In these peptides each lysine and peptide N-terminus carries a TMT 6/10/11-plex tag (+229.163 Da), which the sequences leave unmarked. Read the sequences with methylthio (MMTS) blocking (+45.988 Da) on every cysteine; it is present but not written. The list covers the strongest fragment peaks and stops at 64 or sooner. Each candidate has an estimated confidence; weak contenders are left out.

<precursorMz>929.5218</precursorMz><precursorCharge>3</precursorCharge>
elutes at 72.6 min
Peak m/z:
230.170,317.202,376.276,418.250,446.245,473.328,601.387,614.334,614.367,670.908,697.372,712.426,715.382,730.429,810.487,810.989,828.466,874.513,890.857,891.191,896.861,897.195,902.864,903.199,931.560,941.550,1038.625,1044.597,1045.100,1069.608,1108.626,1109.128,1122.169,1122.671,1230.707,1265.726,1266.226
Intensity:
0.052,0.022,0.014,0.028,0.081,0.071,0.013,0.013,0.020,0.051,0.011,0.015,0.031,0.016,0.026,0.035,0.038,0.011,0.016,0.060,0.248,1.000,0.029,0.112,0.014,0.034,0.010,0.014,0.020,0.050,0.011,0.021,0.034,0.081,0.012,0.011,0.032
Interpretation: SEPATLLQPVT[+79.9663]IREIVEQPK
Confidence: 99%
Modifications: phosphorylation on T11; Formula: C116[13C]8H211N28[15N]2O39P; Theoretical neutral mass: 2785.5396 Da; Taxon: Mus musculus; Observed mass: 2785.544 Da
Fragment annotation:
230.170	whole tag
317.202	b1
376.276	y1
418.250	a2
446.245	b2
473.328	y2
601.387	y3
614.334	b4
614.367	y8++
670.908	y9++
697.372	b5-H2O
712.426	y4-H2O
715.382	b5
730.429	y4
810.487	y12-H3PO4++
810.989	y12-H3PO4++ isotope
828.466	b6
874.513	y13-H3PO4++
896.861	precursor-H3PO4+++
941.550	b7
1044.597	b17-H3PO4++
1045.100	b17-H3PO4++ isotope
1069.608	b8
1108.626	b18-H3PO4++
1109.128	b18-H3PO4++ isotope
1122.169	y18-H3PO4++
1122.671	y18-H3PO4++ isotope
1265.726	b10

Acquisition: Biological source: Mus musculus. The study asks how the natural compound Corylin delays aging in mice, using proteome, phosphoproteome and lysine acetylome profiling of quadriceps, kidney and liver from male and female mice. Young, aged, and aged Corylin-treated mice are compared, with samples multiplexed by TMT 10-plex labeling alongside a pooled reference channel. These runs are the phosphoproteome part. Sample conditions: strain: C57BL/6J; material: quadriceps muscle; extract: TiO2 phosphopeptide enrichment (acetyl-lysine flow-through); sex: male; mixed groups: young, aged, aged + Corylin, pooled reference. Cleaved with trypsin. Run on Orbitrap Fusion Lumos.